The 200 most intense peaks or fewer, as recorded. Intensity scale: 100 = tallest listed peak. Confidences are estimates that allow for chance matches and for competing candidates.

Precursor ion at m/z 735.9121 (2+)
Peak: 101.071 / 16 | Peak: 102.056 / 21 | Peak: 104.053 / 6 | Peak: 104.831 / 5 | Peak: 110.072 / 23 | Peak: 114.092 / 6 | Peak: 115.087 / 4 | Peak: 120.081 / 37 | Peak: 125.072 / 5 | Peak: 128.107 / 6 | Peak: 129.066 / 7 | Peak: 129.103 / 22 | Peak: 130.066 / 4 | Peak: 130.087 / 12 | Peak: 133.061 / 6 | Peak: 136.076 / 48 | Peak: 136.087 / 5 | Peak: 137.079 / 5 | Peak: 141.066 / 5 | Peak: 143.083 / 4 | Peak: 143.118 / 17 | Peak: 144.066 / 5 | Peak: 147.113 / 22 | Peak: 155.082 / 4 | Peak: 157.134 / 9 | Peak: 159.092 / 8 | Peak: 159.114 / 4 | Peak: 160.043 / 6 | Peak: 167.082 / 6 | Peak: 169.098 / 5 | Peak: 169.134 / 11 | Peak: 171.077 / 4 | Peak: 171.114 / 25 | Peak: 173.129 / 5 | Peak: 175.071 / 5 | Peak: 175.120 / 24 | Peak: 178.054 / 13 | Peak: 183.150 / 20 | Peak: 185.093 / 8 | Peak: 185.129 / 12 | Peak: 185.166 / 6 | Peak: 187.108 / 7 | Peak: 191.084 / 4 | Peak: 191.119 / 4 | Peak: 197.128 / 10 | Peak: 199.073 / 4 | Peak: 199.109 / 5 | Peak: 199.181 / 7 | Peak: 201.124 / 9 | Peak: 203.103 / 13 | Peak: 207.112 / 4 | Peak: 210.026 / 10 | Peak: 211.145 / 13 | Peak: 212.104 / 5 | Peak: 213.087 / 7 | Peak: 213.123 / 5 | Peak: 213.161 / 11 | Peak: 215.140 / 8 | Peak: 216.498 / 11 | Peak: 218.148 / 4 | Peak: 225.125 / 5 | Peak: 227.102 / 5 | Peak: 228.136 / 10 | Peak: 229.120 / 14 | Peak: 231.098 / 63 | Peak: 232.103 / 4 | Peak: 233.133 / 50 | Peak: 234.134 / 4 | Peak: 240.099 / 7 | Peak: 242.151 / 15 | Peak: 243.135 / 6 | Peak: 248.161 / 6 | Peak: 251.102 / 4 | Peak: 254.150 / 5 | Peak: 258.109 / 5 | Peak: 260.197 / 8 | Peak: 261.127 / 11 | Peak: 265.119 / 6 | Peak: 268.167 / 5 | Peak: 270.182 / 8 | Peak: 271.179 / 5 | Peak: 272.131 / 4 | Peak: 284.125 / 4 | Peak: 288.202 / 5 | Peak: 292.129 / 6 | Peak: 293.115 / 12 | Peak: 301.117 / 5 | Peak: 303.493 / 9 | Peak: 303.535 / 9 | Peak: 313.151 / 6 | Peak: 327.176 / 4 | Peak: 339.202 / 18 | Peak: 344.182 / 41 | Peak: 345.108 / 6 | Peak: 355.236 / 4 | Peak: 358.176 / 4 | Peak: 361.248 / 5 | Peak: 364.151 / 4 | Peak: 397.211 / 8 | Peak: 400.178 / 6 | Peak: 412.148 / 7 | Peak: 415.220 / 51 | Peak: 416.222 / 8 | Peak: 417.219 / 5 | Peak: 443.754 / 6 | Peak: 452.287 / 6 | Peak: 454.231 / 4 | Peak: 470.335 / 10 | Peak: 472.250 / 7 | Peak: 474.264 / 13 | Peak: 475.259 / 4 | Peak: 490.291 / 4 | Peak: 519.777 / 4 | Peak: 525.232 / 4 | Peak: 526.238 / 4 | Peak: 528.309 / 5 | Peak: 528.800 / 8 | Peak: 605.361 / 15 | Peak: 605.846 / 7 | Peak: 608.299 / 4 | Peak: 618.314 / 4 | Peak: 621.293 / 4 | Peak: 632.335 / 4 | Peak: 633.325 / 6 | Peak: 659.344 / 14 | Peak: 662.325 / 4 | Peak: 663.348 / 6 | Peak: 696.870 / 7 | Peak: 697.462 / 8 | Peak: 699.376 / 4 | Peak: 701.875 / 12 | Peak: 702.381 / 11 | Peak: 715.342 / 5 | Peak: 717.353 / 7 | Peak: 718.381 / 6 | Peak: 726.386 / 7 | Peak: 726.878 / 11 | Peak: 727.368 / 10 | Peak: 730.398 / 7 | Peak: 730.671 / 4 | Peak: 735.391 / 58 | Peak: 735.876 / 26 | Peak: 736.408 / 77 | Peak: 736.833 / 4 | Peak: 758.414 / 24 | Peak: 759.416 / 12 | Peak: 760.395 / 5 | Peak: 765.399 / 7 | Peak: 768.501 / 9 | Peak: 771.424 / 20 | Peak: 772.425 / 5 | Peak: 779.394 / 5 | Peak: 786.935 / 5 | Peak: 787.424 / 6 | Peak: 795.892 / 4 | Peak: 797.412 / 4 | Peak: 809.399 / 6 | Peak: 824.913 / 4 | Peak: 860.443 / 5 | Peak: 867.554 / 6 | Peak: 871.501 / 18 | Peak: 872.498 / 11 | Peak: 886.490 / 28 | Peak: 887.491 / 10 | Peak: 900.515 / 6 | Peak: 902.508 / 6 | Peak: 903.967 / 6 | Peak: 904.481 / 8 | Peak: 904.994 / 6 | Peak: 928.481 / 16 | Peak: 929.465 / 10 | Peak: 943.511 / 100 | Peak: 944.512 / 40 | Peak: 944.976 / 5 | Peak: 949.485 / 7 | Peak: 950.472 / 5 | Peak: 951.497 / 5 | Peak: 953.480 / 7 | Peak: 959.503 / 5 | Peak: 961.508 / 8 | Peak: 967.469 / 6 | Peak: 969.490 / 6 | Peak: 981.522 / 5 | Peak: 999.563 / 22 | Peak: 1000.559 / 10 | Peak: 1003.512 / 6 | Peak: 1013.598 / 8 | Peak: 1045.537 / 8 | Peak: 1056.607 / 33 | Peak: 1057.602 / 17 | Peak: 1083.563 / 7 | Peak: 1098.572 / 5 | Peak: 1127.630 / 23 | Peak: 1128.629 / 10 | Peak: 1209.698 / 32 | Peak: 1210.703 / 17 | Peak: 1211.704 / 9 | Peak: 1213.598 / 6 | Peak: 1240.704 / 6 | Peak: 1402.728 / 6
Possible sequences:
#1 TELAIGPEGLETLK (confidence 99%)
Modified residues: none
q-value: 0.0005
Marked peaks: 102.056: immonium E, 129.103: y1-H2O, 130.087: y1-NH3, 147.113: y1, 203.103: a2, 213.087: b2-H2O, 231.098: b2, 232.103: b2 M+1, 242.151: int. AIG, 260.197: y2, 268.167: int. IGP, 284.125: int. GPE, 339.202: int. AIGP, 344.182: b3, 355.236: int. LAIG, 361.248: y3, 397.211: b4-H2O, 415.220: b4, 416.222: b4 M+1, 490.291: y4, 528.309: b5, 528.800: y10++, 771.424: y7-H2O, 772.425: y7-H2O M+1, 886.490: y8, 887.491: y8 M+1, 943.511: y9, 944.512: y9 M+1, 981.522: b10, 1127.630: y11, 1128.629: y11 M+1

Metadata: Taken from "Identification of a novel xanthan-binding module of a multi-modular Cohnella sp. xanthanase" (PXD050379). The sample was taken from Cohnella sp. The sample: strain: 56 VKM B-36720; genome: JAZDQE000000000; material: culture supernatant (secretome); extract: in-gel tryptic digest. The peptides result from digestion with trypsin. Precursors were fragmented using HCD; instrument: Q Exactive HF.